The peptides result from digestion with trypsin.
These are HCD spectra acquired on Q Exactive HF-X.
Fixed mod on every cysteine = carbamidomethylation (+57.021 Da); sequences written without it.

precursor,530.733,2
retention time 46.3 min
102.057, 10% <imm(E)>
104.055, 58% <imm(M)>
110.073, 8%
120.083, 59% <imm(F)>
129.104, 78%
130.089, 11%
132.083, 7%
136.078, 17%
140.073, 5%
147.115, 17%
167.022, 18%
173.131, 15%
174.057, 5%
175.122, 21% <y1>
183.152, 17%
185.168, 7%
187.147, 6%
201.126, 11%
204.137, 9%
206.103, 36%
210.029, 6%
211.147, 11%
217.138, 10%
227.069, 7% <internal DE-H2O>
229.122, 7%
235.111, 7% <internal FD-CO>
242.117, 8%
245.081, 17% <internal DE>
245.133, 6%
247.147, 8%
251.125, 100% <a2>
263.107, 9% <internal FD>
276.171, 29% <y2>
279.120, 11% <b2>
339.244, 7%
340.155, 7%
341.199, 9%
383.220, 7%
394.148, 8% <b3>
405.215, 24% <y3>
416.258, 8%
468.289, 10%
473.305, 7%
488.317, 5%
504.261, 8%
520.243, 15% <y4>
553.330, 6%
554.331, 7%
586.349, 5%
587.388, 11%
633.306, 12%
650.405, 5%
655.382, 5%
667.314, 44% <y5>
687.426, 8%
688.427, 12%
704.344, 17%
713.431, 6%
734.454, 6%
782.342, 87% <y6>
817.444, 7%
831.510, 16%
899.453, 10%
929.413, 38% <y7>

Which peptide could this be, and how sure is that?
MFDFDETR, secure, 99%